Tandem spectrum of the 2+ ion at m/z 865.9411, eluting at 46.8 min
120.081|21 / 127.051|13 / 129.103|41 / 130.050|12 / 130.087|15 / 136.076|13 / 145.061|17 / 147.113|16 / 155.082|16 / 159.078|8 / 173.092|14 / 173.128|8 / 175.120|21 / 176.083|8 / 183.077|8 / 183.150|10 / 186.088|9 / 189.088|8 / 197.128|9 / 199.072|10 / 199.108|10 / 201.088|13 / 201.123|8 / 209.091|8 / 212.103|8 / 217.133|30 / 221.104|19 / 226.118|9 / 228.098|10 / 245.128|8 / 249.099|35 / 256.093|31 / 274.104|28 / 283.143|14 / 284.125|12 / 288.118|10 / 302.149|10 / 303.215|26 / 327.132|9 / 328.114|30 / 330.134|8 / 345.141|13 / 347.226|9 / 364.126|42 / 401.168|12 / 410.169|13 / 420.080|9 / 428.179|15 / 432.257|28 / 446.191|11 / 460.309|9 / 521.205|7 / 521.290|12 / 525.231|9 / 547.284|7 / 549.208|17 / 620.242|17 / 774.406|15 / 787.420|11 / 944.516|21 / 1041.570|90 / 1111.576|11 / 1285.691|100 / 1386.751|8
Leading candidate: GSEATPFPGLNIDEKR
Est. probability: 0.99
Elemental formula: C75H119N21O26; Calculated mass: 1729.8635 Da; Matched intensity: 56%; Backbone bonds with an ion: 11 of 15; Measured neutral mass: 1729.868 Da; Residues the ladder does not order: G1-S2, P6-F7, G9-L10, N11-I12
Annotated peaks: 175.120 [y1]; 303.215 [y2]; 432.257 [y3]; 547.284 [y4]; 774.406 [y6]; 944.516 [y8]; 1041.570 [y9]; 521.290 [y9 2+]; 1285.691 [y11]; 1386.751 [y12]; 145.061 [b2]; 274.104 [b3]; 345.141 [b4]; 446.191 [b5]; 127.051 [b2-H2O]; 256.093 [b3-H2O]; 327.132 [b4-H2O]; 428.179 [b5-H2O]; 525.231 [b6-H2O]; 155.082 [internal PG]; 173.092 [internal AT]; 183.077 [internal EA-H2O]; 199.108 [internal TP]; 201.088 [internal EA]; 217.133 [internal PF-CO]; 245.128 [internal PF]; 288.118 [internal SEA]; 302.149 [internal FPG]; 120.081 [immonium F]

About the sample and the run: Sample conditions: material: conidial surface peptides (trypsin shaving); medium: potato dextrose agar. Enzymatic digestion was performed using trypsin. Instrument: Q Exactive HF.